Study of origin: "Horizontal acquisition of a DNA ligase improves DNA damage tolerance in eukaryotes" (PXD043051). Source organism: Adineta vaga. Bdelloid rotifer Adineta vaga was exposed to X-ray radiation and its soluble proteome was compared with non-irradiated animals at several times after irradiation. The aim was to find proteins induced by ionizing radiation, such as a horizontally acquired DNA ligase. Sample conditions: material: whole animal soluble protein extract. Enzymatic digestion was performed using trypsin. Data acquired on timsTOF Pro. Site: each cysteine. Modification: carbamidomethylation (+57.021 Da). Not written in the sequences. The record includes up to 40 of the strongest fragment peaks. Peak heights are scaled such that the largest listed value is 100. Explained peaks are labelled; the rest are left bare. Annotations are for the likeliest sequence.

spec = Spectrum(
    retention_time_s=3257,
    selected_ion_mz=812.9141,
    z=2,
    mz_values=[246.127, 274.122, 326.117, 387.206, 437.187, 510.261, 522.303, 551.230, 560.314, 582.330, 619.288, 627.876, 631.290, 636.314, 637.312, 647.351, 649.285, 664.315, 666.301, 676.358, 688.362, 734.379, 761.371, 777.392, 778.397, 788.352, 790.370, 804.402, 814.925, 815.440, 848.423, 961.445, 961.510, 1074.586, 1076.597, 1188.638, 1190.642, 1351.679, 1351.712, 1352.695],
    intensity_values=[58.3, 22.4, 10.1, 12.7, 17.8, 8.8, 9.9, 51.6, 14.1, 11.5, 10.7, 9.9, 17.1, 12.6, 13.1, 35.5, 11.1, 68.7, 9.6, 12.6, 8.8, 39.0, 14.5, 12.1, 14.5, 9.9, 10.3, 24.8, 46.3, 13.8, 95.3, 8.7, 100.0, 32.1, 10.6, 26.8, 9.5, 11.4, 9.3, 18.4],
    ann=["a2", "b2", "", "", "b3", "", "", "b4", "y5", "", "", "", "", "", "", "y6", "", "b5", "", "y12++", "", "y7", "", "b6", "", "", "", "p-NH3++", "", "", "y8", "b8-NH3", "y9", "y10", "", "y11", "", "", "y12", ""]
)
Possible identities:
1. CIYNLLNSSSQAVR (99%)
PTMs: only the fixed ones
Molecular formula: C68H113N21O23S
Bond coverage: 8 of 13
Neutral mass: 1623.814 Da